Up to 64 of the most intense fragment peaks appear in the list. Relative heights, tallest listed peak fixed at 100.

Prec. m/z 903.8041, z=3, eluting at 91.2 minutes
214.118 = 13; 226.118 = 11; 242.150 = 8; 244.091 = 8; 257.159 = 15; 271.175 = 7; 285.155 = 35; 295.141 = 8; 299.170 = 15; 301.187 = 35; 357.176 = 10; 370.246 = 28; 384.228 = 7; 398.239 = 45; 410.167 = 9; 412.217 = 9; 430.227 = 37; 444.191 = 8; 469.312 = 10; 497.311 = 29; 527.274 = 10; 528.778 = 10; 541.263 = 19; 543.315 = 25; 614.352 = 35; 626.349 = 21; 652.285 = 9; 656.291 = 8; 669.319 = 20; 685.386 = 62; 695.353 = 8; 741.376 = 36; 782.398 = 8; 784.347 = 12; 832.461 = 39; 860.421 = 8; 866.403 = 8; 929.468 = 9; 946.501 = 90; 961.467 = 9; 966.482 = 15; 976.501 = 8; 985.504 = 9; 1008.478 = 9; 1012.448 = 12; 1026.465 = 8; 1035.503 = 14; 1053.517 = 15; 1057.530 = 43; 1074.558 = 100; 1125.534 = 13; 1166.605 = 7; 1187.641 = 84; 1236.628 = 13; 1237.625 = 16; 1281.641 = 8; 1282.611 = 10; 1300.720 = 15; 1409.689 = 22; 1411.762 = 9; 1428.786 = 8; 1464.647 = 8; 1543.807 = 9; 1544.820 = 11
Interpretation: VGGAIVEDPQSLDQLLQNFAAIEGPK
Confidence: high, 99%
PTMs: none; Calculated monoisotopic mass: 2708.4021 Da; Precursor mass error: -4.3 ppm; Share of listed intensity explained: 83%; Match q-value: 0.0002; Source protein: Acetylglutamate kinase (argB, D8DXJ0); Position in protein: 10-35; Taxon: Segatella baroniae
Fragment ions: 214.118 is b3; 226.118 is int PQ; 242.150 is int QL; 244.091 is int DQ; 257.159 is a4; 285.155 is b4; 299.170 is y6-17(2+); 301.187 is y3; 357.176 is int LDQ; 370.246 is a5; 398.239 is b5; 412.217 is y4-18; 430.227 is y4; 469.312 is a6; 497.311 is b6; 528.778 is y10-18(2+); 541.263 is int PQSLD; 543.315 is y5; 614.352 is y6; 626.349 is b7; 669.319 is int PQSLDQ; 685.386 is y7; 741.376 is b8; 832.461 is y8; 929.468 is y9-17; 946.501 is y9; 966.482 is b10; 976.501 is y18-17(2+); 1035.503 is b11-18; 1053.517 is b11; 1057.530 is y10-17; 1074.558 is y10; 1166.605 is b12; 1187.641 is y11; 1281.641 is b13; 1300.720 is y12; 1409.689 is b14; 1411.762 is y13-17; 1428.786 is y13; 1543.807 is y14; 1544.820 is y14+i

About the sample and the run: Sample origin: Segatella baroniae B14. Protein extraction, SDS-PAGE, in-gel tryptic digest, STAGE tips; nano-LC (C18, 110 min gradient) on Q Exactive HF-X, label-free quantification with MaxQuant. The sample: strain: B14; material: cells; medium: M2-B. enzyme=trypsin. Spectra were acquired by HCD fragmentation.